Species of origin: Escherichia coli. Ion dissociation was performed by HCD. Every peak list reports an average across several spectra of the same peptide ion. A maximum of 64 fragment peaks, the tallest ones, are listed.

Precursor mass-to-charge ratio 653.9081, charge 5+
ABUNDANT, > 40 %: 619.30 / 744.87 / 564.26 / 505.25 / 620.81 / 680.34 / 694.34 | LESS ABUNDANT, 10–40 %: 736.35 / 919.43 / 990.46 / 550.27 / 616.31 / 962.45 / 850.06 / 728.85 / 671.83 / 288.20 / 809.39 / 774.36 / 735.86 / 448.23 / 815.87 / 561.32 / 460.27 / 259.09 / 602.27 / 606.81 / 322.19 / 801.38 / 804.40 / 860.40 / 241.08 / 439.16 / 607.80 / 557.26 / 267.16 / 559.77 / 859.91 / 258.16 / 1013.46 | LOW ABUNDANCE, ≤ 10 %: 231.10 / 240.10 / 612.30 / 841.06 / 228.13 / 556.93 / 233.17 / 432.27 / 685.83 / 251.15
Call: VRGFTQDDAHIFC[Carbamidomethyl]TEEQIRDEVNGC[Carbamidomethyl]IR
Confidence: 99%
Could also be: none found
PTMs: carbamidomethylation on C13 and carbamidomethylation on C25
Molecular formula: C136H213N43O47S2
Theoretical neutral mass: 3264.5040 Da
Intensity explained: 85%
Protein match: Threonine--tRNA ligase (thrS, P0A8M3)
Residues: 376-402
Interpreted peaks: [(288.20, "y2 +IR"), (448.23, "y3 +C[Carbamidomethyl]"), (505.25, "y4 +G"), (619.30, "y5 +N"), (559.77, "y9^2+"), (616.31, "y10^2+ +I"), (680.34, "y11^2+ +Q"), (744.87, "y12^2+ +E"), (809.39, "y13^2+ +E"), (859.91, "y14^2+ +T"), (1013.46, "y16^2+ +FC[Carbamidomethyl]"), (460.27, "b4"), (561.32, "b5 +T"), (804.40, "b7 +QD"), (919.43, "b8 +D"), (990.46, "b9 +A"), (564.26, "b10^2+ +H"), (620.81, "b11^2+ +I"), (694.34, "b12^2+ +F"), (774.36, "b13^2+ +C[Carbamidomethyl]"), (850.06, "b21^3+"), (602.27, "y5-17"), (607.80, "y10-17^2+"), (671.83, "y11-17^2+"), (735.86, "y12-18^2+"), (736.35, "y12-17^2+"), (612.30, "b11-17^2+"), (685.83, "b12-17^2+"), (815.87, "b14-18^2+"), (432.27, "a4"), (231.10, "int TE"), (241.08, "int EE-18"), (251.15, "int HI"), (259.09, "int EE"), (322.19, "int AHI"), (439.16, "int DDAH"), (860.40, "y14^2+ M+1")]